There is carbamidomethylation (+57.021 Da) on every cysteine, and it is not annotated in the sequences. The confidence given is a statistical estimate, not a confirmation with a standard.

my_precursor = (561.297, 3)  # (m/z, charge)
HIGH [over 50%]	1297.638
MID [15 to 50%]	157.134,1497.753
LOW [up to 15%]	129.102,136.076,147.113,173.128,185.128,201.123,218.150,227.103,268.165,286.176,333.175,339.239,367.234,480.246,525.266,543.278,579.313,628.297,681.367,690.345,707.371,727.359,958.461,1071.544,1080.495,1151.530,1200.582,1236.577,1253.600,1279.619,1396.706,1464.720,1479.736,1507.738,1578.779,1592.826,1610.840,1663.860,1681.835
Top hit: unassigned
Observed mass: 1680.869 Da

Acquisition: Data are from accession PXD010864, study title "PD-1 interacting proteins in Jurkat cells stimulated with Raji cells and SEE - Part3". The sample was prepared from Homo sapiens. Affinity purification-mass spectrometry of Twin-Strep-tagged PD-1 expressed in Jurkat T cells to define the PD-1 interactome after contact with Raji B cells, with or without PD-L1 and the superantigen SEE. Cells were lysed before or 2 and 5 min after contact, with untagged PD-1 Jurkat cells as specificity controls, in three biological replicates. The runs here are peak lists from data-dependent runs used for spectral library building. enzyme=trypsin. Acquired on Orbitrap Fusion Lumos. Peaks come from MaxQuant's processed lists, in which most multiply charged fragments are given as 1+.